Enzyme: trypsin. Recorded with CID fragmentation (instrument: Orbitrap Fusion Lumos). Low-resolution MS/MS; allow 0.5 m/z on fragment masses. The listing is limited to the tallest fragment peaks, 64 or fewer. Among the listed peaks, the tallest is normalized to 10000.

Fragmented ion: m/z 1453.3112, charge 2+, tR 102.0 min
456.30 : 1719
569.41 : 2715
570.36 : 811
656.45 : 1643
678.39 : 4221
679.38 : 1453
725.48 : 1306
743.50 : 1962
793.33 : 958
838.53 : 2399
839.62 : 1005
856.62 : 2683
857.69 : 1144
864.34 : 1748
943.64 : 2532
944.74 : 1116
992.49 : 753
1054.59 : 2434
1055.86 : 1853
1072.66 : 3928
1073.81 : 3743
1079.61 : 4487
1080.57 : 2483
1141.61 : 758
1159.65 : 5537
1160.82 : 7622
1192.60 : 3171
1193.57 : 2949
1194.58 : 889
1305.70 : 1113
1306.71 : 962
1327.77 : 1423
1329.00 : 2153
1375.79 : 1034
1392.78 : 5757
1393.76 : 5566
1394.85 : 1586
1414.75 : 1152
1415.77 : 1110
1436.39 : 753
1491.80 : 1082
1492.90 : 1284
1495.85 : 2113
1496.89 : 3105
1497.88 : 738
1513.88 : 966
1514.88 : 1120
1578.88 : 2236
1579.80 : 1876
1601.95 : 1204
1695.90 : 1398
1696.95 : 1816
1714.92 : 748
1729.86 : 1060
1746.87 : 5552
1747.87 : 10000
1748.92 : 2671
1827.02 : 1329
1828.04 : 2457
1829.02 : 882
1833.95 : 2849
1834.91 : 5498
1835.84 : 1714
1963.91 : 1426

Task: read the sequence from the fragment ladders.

Precursor record: m/z 1453.3112 | charge 2+ | neutral mass 2904.608 Da.

The y series is read from the C-terminus and starts from water plus a proton (19.018):
y? 678.39: +659.37 = an open gap
y? 793.33: +114.94 = D
y? 864.34: +71.01 = A
y? 992.49: +128.15 = Q
y? 1079.61: +87.12 = S
y? 1192.60: +112.99 = L/I
y? 1305.70: +113.10 = L/I
y? 1392.78: +87.08 = S
y? 1491.80: +99.02 = V
y? 1578.88: +87.08 = S
y? 1746.87: +167.99 = a mass that would fit A + P
y? 1833.95: +87.08 = S
Subtract the last y ion from the whole peptide (MH+): 1071.67 = an open gap

Reading the b ions from the N-terminus, with a proton (1.007) as the start:
b2 456.30: +455.29 = a mass that would fit E + P, or L/I + L/I, after taking off the terminal +229.16
b3 569.41: +113.11 = L/I
b4 656.45: +87.04 = S
b5 743.50: +87.05 = S
b6 856.62: +113.12 = L/I
b7 943.64: +87.02 = S
b8 1072.66: +129.02 = E
b9 1159.65: +86.99 = S
b11 1327.77: +168.12 = a mass that would fit A + P
b12 1414.75: +86.98 = S
b13 1513.88: +99.13 = V
b? 1827.02: +313.14 = an open gap

Combined: (455.29 Da)LSSLSES(168.12 Da)SVSLLSQAD(659.37 Da). These steps give only the mass of each gap. Leu and Ile weigh the same, so both are written L.

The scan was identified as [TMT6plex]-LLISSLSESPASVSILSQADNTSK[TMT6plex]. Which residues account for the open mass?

[TMT6plex]-LL weighs 455.331, for the gap of 455.29.
PA weighs 168.090, for the gap of 168.12.
NTSK[TMT6plex] weighs 659.381, for the gap of 659.37.
Peptide mass: 2904.606 Da (calculated).

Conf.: secure, 99%
Labelled peaks: 456.30 b2; 569.41 b3; 570.36 b3 isotope; 656.45 b4; 678.39 y4; 679.38 y4 isotope; 725.48 b5-H2O; 743.50 b5; 793.33 y5; 838.53 b6-H2O; 839.62 b6-H2O isotope; 856.62 b6; 857.69 b6 isotope; 864.34 y6; 943.64 b7; 944.74 b7 isotope; 992.49 y7; 1054.59 b8-H2O; 1072.66 b8; 1079.61 y8; 1080.57 y8 isotope; 1141.61 b9-H2O; 1159.65 b9; 1192.60 y9; 1193.57 y9 isotope; 1305.70 y10; 1306.71 y10 isotope; 1327.77 b11; 1375.79 y11-NH3; 1392.78 y11; 1393.76 y11 isotope; 1414.75 b12; 1415.77 b12 isotope; 1491.80 y12; 1495.85 b13-H2O; 1513.88 b13; 1514.88 b13 isotope; 1578.88 y13; 1579.80 y13 isotope; 1695.90 b15-H2O; 1729.86 y15-NH3; 1746.87 y15; 1827.02 b16; 1833.95 y16